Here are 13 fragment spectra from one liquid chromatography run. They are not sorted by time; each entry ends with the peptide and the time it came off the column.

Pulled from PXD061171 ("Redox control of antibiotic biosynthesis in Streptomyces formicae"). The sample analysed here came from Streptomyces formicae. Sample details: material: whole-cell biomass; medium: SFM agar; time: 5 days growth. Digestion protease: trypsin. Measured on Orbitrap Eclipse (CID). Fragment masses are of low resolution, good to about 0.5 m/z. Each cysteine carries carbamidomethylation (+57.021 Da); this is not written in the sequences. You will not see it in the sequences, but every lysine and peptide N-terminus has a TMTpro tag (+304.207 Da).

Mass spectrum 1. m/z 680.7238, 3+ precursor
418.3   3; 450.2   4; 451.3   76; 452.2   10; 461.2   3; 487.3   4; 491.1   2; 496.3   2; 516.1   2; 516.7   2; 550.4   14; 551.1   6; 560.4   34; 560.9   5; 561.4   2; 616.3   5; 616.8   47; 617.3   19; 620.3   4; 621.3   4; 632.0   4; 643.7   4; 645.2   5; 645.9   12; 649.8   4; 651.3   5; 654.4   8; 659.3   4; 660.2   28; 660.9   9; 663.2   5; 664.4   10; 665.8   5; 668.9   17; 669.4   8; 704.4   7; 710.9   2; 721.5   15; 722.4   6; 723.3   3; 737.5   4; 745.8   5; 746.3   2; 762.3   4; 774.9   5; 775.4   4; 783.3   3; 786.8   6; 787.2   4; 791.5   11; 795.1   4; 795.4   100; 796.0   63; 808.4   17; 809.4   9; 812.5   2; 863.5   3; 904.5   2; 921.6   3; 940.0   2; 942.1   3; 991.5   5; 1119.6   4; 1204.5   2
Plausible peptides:
1) IAASDTQQLSGNVK - very high, 99%
Labelled peaks:
418.3,b1
451.3,y1
452.2,y1 iso1
496.3,b7^2
550.4,y2
560.4,b3 or b8^2
616.8,b9^2
660.2,b10^2
664.4,y3
704.4,y4-NH3
721.5,y4
722.4,y4 iso1
791.5,y5-NH3
795.4,b13^2
808.4,y5
809.4,y5 iso1
863.5,b6
904.5,y6-NH3
921.6,y6
991.5,b7
1119.6,b8
Retention time: 60.4 min

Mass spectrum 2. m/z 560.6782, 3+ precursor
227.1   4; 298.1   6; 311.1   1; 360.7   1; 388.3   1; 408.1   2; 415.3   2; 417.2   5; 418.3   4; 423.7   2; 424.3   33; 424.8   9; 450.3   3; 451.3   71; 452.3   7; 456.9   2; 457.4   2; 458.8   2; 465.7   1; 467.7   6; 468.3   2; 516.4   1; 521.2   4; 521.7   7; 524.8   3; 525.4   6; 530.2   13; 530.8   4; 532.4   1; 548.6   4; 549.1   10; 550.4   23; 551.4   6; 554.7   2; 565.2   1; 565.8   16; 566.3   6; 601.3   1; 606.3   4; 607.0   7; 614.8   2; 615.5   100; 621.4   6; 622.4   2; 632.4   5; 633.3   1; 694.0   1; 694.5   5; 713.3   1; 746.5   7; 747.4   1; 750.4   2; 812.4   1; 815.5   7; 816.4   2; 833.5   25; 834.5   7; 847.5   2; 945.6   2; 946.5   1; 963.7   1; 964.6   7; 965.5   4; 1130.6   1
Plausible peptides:
1) ITINSPEAVK - very high, 99%
Labelled peaks:
417.2,b5^2
424.3,y5^2
451.3,y1
452.3,y1 iso1
456.9,b6-H2O^2
458.8,y6-H2O^2
467.7,y6^2
524.8,y7^2
530.2,b7^2
550.4,y2
551.4,y2 iso1
565.8,b8^2
615.5,b9^2
621.4,y3
622.4,y3 iso1
632.4,b3
633.3,b3 iso1
746.5,b4
747.4,b4 iso1
815.5,b5-H2O
833.5,b5
834.5,b5 iso1
847.5,y5
Retention time: 66.7 min

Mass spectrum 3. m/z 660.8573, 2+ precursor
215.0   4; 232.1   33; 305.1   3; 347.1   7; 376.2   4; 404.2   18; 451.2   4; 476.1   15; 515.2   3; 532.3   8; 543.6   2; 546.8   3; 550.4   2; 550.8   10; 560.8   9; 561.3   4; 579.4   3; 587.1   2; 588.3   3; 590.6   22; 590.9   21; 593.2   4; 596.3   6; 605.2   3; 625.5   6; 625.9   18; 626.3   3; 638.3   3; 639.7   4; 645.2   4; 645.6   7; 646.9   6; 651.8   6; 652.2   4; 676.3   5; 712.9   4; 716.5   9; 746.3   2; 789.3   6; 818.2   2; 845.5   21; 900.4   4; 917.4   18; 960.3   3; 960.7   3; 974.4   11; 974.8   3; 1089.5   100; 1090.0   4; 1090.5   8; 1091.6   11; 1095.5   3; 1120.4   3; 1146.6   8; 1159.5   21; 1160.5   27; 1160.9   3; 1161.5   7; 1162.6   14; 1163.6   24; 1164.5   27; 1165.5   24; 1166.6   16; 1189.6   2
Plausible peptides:
1) VQLAEEDGR - very high, 99%
Labelled peaks:
232.1,y2
347.1,y3
376.2,a1
404.2,b1
476.1,y4
515.2,b2-NH3
532.3,b2
605.2,y5
651.8,p-H2O^2
676.3,y6
716.5,b4
789.3,y7
845.5,b5
900.4,y8-NH3
917.4,y8
974.4,b6
1089.5,b7
1146.6,b8
Retention time: 49.4 min

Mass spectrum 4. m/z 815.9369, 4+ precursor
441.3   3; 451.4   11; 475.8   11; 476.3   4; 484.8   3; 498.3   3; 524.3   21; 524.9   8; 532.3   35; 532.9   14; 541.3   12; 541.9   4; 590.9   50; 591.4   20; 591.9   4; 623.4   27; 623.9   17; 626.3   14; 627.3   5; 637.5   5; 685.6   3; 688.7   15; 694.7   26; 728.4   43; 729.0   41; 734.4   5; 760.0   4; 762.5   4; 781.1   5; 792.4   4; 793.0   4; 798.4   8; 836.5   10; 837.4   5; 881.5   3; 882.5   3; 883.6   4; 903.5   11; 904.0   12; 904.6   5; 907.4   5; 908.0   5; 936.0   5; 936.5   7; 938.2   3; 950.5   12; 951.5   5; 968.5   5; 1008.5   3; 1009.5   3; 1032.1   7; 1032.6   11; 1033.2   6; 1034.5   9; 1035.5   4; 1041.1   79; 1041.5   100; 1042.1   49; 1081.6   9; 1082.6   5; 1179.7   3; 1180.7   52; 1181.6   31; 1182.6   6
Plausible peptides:
1) AGDWFSLVPIGDDGAPLPTPQQGWK - very high, 99%
Labelled peaks:
451.4,y1
475.8,y5^2
524.3,y6^2
541.3,b7^2
590.9,b8^2
623.4,y8^2
637.5,y2
694.7,y3
728.4,y10^2
734.4,b4
881.5,b5
903.5,b15^2
950.5,y5
951.5,y5 iso1
968.5,b6
1041.5,y17^2
1081.6,b7
1082.6,b7 iso1
1180.7,b8
1181.6,b8 iso1
Retention time: 104.6 min

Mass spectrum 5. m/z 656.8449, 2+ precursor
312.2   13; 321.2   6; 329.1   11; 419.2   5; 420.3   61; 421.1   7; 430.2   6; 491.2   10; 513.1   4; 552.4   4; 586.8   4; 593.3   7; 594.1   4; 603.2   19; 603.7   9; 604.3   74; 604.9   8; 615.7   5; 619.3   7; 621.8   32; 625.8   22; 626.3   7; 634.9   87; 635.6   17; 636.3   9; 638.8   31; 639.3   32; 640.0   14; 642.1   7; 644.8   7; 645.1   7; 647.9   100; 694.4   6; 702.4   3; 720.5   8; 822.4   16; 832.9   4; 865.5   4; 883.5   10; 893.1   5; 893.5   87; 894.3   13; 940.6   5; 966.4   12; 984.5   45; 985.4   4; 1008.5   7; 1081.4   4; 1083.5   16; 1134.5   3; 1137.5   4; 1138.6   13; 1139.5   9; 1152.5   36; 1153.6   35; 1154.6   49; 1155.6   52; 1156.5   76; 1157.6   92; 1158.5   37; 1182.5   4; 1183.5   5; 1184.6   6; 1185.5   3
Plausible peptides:
1) DAGATYTPGR - very high, 99%
Labelled peaks:
312.2,y3-NH3
329.1,y3
420.3,b1
421.1,b1 iso1
430.2,y4
491.2,b2
593.3,y5
619.3,b4
647.9,p-H2O^2
694.4,y6
702.4,b5-H2O
720.5,b5
822.4,y8
865.5,b6-H2O
883.5,b6
893.5,y9
894.3,y9 iso1
984.5,b7
985.4,b7 iso1
1081.4,b8
1138.6,b9
1139.5,b9 iso1
Retention time: 38.8 min

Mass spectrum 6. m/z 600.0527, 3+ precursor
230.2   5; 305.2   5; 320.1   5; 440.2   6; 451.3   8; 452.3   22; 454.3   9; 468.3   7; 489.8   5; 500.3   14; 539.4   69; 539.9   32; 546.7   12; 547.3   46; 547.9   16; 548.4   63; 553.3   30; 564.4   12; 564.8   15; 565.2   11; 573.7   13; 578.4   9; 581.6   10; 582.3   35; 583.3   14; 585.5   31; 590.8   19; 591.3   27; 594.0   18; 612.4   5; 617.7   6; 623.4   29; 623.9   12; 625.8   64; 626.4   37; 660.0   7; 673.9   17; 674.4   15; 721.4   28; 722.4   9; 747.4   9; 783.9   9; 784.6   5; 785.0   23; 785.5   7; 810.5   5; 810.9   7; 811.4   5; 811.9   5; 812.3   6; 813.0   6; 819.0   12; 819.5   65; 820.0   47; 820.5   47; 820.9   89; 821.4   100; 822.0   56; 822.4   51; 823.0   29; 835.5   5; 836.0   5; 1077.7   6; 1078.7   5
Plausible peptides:
1) FTPAPKPK - very high, 99%
Labelled peaks:
451.3,y1
452.3,b1
539.4,y4^2
548.4,y2
553.3,b2
594.0,p-H2O^3
623.4,y6^2
625.8,b6^2
673.9,y7^2
721.4,b4
722.4,b4 iso1
1077.7,y4
1078.7,y4 iso1
Retention time: 55.6 min

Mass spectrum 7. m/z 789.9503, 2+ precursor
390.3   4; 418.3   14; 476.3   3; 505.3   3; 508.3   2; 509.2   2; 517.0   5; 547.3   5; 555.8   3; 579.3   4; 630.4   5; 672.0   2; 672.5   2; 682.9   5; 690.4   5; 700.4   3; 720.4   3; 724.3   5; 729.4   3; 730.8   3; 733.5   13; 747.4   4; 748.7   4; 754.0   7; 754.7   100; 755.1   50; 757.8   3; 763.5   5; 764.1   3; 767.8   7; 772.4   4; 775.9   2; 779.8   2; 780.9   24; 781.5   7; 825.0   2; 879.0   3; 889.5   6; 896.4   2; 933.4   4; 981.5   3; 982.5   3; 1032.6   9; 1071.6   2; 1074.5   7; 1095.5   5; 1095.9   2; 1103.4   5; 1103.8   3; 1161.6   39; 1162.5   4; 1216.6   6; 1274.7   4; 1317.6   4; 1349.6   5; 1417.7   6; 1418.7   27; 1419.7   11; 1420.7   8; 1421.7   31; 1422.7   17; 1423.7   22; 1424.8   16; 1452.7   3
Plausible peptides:
1) ISGQGWVALTSR - very high, 99%
Labelled peaks:
390.3,a1
418.3,b1
476.3,y4
505.3,b2
509.2,y9^2
547.3,y5
672.5,b4-H2O
690.4,b4
729.4,b5-H2O
747.4,b5
780.9,p-H2O^2
889.5,y8
933.4,b6
1032.6,b7
1074.5,y10
1103.4,b8
1161.6,y11
1162.5,y11 iso1
1216.6,b9
1317.6,b10
Retention time: 75.0 min

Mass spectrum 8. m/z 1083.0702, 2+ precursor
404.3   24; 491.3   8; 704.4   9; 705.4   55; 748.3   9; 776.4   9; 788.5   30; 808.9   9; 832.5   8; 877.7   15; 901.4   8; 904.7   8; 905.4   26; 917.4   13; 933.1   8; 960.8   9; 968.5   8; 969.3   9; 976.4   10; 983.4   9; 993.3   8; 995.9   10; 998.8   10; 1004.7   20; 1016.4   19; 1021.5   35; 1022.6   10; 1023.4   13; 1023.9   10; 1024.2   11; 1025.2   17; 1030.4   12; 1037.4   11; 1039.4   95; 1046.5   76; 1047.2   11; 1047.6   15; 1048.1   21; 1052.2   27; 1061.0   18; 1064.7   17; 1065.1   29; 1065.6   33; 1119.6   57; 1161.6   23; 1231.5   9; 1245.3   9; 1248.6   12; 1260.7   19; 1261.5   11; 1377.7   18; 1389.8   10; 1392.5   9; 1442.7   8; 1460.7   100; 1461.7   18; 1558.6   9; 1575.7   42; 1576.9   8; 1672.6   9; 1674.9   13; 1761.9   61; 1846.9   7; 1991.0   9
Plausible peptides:
1) VSVDAEVDEEGTVLVSGR - very high, 99%
Labelled peaks:
404.3,b1
491.3,b2
705.4,b4
776.4,b5
788.5,y8
905.4,b6
917.4,y9
1004.7,b7
1046.5,y10
1119.6,b8
1161.6,y11
1248.6,b9
1260.7,y12
1261.5,y12 iso1
1377.7,b10
1389.8,y13
1442.7,y14-H2O
1460.7,y14
1461.7,y14 iso1
1575.7,y15
1576.9,y15 iso1
1674.9,y16
1761.9,y17
1846.9,b15
1991.0,b17
Retention time: 75.1 min

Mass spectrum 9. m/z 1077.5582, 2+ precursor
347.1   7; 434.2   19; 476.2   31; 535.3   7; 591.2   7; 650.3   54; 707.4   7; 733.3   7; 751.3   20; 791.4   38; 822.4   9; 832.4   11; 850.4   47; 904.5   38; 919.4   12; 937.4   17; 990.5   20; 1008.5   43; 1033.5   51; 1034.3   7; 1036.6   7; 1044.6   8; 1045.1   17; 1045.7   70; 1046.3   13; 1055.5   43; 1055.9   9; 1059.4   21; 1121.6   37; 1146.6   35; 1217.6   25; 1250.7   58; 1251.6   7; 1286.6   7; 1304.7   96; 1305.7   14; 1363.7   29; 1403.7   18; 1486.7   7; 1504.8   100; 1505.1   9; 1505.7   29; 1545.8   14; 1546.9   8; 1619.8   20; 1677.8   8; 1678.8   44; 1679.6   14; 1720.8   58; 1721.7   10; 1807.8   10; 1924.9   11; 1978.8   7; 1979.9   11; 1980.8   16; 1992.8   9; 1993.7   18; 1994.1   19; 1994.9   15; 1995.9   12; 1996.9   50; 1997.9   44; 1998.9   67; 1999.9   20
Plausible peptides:
1) ETDTVSAIEITVDETAR - very high, 99%
Labelled peaks:
347.1,y3
434.2,b1
476.2,y4
535.3,b2
591.2,y5
650.3,b3
733.3,b4-H2O
751.3,b4
791.4,y7
822.4,a5
832.4,b5-H2O
850.4,b5
904.5,y8
919.4,b6-H2O
937.4,b6
990.5,b7-H2O
1008.5,b7
1033.5,y9
1121.6,b8
1146.6,y10
1217.6,y11
1250.7,b9
1251.6,b9 iso1
1286.6,y12-H2O
1304.7,y12
1305.7,y12 iso1
1363.7,b10
1403.7,y13
1486.7,y14-H2O
1504.8,y14
1545.8,b12-H2O
1546.9,b12-H2O iso1
1619.8,y15
1678.8,b13
1679.6,b13 iso1
1720.8,y16
1721.7,y16 iso1
1807.8,b14
1979.9,b16
1980.8,b16 iso1
Retention time: 80.9 min

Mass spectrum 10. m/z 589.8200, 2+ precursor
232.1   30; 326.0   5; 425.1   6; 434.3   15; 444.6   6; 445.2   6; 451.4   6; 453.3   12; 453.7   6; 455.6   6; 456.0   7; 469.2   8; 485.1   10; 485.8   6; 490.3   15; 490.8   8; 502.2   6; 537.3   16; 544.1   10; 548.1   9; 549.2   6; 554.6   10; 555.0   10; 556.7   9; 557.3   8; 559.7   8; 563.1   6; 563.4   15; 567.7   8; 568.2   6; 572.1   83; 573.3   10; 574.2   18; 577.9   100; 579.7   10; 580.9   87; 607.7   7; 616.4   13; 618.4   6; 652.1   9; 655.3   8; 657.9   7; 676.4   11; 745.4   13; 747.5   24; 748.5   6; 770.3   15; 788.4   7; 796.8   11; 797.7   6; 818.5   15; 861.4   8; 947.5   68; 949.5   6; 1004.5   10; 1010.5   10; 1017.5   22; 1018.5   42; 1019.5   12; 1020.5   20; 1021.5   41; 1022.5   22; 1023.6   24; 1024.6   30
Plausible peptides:
1) EELAAEGR - very high, 99%
Labelled peaks:
232.1,y2
434.3,b1
563.4,b2
580.9,p-H2O^2
616.4,y6
676.4,b3
745.4,y7
747.5,b4
748.5,b4 iso1
818.5,b5
947.5,b6
1004.5,b7
Retention time: 43.3 min

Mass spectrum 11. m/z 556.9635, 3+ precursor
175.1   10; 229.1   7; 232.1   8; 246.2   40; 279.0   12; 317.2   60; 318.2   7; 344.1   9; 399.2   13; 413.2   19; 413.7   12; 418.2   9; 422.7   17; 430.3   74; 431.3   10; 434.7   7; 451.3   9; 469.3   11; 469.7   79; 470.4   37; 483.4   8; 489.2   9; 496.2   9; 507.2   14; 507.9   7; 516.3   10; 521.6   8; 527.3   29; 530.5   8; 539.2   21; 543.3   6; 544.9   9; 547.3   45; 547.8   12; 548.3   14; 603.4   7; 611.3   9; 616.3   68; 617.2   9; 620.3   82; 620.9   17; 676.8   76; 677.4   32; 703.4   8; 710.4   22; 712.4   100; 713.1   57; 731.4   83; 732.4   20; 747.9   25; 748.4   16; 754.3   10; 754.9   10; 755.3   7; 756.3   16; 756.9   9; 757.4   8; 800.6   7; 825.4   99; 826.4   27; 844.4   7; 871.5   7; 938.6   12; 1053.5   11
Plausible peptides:
1) LEYDLDGELAAR - very high, 99%
Labelled peaks:
175.1,y1
229.1,y2-NH3
246.2,y2
317.2,y3
413.2,y4-NH3 or b4^2
418.2,b1
422.7,y8^2
430.3,y4
431.3,y4 iso1
469.7,b5^2
527.3,b6^2
547.3,b2
611.3,b8-H2O^2
616.3,y6
617.2,y6 iso1
620.3,b8^2
676.8,b9^2
703.4,b10-H2O^2
710.4,b3
712.4,b10^2
731.4,y7
732.4,y7 iso1
747.9,b11^2
825.4,b4
826.4,b4 iso1
844.4,y8
938.6,b5
1053.5,b6
Retention time: 75.0 min

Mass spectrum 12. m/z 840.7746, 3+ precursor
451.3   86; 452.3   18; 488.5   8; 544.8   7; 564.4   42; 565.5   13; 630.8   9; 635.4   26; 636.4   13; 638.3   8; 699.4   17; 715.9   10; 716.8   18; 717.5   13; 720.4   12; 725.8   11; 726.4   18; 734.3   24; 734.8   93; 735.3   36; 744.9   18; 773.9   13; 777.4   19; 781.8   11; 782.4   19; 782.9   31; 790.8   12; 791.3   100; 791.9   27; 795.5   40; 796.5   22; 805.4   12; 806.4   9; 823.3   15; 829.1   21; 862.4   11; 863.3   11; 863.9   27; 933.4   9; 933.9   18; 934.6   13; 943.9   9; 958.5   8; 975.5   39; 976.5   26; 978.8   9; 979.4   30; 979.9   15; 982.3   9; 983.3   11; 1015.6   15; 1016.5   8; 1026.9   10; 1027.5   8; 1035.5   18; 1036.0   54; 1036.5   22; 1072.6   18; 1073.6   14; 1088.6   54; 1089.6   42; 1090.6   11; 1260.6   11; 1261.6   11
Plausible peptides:
1) AENWGIIGDSTGGYCALK - very high, 99%
Labelled peaks:
451.3,y1
452.3,y1 iso1
544.8,b7^2
564.4,y2
565.5,y2 iso1
630.8,y9^2 or b9^2
635.4,y3
636.4,y3 iso1
715.9,b11-H2O^2
716.8,y11^2
777.4,y4-H2O or a4
782.4,b13^2
795.5,y4
796.5,y4 iso1
805.4,b4
862.4,b5
863.9,b14^2
934.6,b15-H2O^2
943.9,b15^2
958.5,y5
975.5,b6
976.5,b6 iso1
978.8,b16^2
1015.6,y6
1016.5,y6 iso1
1036.0,b17^2
1072.6,y7
1073.6,y7 iso1
1088.6,b7
1089.6,b7 iso1
1260.6,y9 or b9
Retention time: 84.3 min

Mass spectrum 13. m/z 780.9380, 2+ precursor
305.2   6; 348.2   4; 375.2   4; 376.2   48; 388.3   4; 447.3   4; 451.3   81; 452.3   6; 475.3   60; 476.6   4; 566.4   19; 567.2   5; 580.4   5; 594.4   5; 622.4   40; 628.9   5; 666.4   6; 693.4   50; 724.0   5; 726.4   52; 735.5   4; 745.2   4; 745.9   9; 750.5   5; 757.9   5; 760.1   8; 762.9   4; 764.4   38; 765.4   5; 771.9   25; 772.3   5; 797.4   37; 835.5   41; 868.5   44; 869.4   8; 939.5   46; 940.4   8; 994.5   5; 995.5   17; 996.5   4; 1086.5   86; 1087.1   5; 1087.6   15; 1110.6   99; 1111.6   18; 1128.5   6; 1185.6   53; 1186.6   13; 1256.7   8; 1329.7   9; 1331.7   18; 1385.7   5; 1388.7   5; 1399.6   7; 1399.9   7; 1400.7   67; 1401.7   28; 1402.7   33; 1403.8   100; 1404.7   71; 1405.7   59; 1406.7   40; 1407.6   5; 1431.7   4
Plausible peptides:
1) AVFAAACDK - very high, 99%
Labelled peaks:
348.2,a1
376.2,b1
447.3,a2
451.3,y1
452.3,y1 iso1
475.3,b2
566.4,y2
567.2,y2 iso1
594.4,a3
622.4,b3
693.4,b4
726.4,y3
764.4,b5
765.4,b5 iso1
771.9,p-H2O^2
797.4,y4
835.5,b6
868.5,y5
869.4,y5 iso1
939.5,y6
940.4,y6 iso1
995.5,b7
996.5,b7 iso1
1086.5,y7
1110.6,b8
1111.6,b8 iso1
1185.6,y8
1186.6,y8 iso1
Retention time: 65.3 min